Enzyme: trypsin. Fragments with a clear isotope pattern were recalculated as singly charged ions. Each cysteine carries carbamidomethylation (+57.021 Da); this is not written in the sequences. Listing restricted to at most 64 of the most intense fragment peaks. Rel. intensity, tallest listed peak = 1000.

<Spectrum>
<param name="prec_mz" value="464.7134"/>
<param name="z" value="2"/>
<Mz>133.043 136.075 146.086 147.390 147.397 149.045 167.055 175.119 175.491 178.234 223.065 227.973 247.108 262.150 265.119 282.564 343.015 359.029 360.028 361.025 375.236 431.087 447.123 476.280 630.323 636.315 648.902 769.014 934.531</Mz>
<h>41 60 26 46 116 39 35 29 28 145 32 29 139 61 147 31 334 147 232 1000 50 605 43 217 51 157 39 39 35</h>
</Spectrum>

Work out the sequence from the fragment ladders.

With a charge of 2+, the precursor at m/z 464.7134 amounts to 927.412 Da as a neutral molecule.

With water plus a proton (19.018) as the starting point, the y ladder from the C-terminus reads:
y1 175.119: +156.101 = R
y2 262.150: +87.031 = S
y3 375.236: +113.086 = L/I
y4 476.280: +101.044 = T
y5 636.315: +160.035 = C(+57.02)
From the last y ion to the whole peptide (MH+): 292.10 = a gap that may be E + Y (this step gives no order)

The steps fix <gap 292.10>CTLSR, where a mass stands for residues that they leave open. Leu and Ile weigh the same, so both are written L.

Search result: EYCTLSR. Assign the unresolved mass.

EY weighs 292.106, for the gap of 292.10.
Calculated mass 927.412 Da; observed 927.412 Da.

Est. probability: 0.99
Peak labels: 133.043 -> imm(C(cam)) | 136.075 -> imm(Y) | 175.119 -> y1 | 262.150 -> y2 | 265.119 -> a2 | 375.236 -> y3 | 476.280 -> y4 | 636.315 -> y5